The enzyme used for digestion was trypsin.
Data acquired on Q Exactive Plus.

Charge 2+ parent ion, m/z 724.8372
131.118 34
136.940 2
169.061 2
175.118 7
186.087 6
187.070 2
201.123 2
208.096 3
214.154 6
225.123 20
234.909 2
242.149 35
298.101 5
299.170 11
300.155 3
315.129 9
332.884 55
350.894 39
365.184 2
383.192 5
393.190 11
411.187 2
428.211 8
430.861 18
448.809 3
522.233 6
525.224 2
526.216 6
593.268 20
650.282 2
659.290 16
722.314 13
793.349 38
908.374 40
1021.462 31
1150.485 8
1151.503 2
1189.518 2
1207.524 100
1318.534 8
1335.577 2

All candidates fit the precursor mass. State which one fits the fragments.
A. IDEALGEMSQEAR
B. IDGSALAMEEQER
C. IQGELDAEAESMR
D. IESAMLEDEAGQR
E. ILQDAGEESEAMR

C fits best. b and y ions with a match: 2 for A, 2 for B, 14 for C, 2 for D and 5 for E.

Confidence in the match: 0.99
What each peak is: 1207.524 y11; 908.374 y8; 793.349 y7; 242.149 b2; 1021.462 y9; 225.123 b2-NH3; 593.268 y5; 659.290 y12-H2O^2+; 722.314 y6; 393.190 y3; 299.170 b3; 315.129 internal-QGE; 428.211 b4; 1150.485 y10; 175.118 y1; 214.154 a2; 186.087 internal-QG; 522.233 y4; 300.155 internal-GEL; 411.187 b4-NH3; 1189.518 y11-H2O; 1335.577 y12; 187.070 internal-GE; 169.061 internal-GE-H2O